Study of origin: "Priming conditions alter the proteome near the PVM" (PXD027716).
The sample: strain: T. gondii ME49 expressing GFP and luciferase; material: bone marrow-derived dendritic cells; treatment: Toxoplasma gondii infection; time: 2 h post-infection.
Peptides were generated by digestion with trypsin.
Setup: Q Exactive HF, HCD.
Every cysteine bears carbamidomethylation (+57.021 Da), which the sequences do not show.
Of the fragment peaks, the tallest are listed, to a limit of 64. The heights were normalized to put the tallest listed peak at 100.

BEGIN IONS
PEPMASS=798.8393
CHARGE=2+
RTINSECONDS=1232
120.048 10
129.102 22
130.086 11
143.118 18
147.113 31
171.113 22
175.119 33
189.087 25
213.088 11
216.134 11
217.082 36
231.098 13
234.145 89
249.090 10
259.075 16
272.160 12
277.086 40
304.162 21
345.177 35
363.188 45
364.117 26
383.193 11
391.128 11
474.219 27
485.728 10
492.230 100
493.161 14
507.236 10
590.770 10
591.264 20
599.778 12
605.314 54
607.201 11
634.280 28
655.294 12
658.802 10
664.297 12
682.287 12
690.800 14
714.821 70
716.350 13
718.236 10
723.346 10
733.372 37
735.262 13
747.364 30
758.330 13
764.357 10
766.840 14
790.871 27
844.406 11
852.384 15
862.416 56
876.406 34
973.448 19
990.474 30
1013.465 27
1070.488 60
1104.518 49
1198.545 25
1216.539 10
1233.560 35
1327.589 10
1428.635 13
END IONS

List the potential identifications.
SEM[Oxidation]ENQEQIEESK
Confidence: 99%

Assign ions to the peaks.
ion	m/z
y1-H2O	129.102
y1-NH3	130.086
y1	147.113
a2	189.087
y2-H2O	216.134
b2	217.082
y2	234.145
int(EM[Oxidation]-CO)	249.090
int(EM[Oxidation]-H2O)	259.075
int(EM[Oxidation])	277.086
y3-H2O	345.177
y3	363.188
b3	364.117
int(M[Oxidation]EN)	391.128
y4-H2O	474.219
y4	492.230
b4	493.161
y5	605.314
b5	607.201
y11-CH4SO²⁺	658.802
y11-NH3²⁺	682.287
y11²⁺	690.800
y6-NH3	716.350
b6-NH3	718.236
y6	733.372
b6	735.262
prec-CH4SO²⁺	766.840
y7-H2O	844.406
y7	862.416
y8-NH3	973.448
y8	990.474
y9	1104.518
y10-NH3	1216.539
y10	1233.560

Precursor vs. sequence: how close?
A theoretical m/z of 798.8383 puts the error at +1.2 ppm.